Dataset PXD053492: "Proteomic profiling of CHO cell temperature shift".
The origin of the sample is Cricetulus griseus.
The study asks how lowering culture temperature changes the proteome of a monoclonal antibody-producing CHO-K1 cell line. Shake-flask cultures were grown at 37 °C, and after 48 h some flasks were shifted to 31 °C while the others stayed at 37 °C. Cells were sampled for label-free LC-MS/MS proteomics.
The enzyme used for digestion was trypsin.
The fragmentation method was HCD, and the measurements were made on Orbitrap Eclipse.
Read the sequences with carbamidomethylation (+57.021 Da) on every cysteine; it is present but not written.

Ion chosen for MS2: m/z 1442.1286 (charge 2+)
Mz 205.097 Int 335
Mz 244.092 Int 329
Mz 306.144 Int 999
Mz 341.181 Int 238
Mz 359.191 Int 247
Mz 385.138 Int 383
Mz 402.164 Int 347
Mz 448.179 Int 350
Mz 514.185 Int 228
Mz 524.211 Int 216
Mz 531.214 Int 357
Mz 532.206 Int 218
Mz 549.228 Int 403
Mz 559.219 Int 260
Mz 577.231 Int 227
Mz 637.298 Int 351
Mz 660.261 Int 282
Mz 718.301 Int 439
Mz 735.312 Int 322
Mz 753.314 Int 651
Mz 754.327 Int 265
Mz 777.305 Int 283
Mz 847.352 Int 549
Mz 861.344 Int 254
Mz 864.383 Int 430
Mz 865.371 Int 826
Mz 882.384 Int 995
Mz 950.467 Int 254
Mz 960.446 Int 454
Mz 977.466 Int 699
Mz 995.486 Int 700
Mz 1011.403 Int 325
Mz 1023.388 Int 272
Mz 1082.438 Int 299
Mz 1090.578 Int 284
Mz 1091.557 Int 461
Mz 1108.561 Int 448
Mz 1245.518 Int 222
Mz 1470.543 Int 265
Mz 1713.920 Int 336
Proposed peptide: SGTIFDNFLITNDEAYAEEFGNETW
P(correct): 0.90
Molecular formula: C130H179N29O46; Mass error: -4.6 ppm; Cleavages seen: 10 of 24; Observed mass: 2882.243 Da; Peptide ends: one end was not made by the enzyme; Residues the ladder does not order: S1-I4, F5-F8, T11-Y16, F20-G21, N22-E23
Fragment annotation:
205.097: y1
244.092: int NE
306.144: y2
341.181: b4-H2O
359.191: b4
448.179: int EFGN
524.211: int FDNF
531.214: y4-H2O
532.206: y4-NH3
549.228: y4
718.301: b7-NH3
735.312: y6-H2O
753.314: y6
864.383: b8-H2O
865.371: b8-NH3
882.384: b8
977.466: b9-H2O
995.486: b9
1011.403: y8
1082.438: y9
1108.561: b10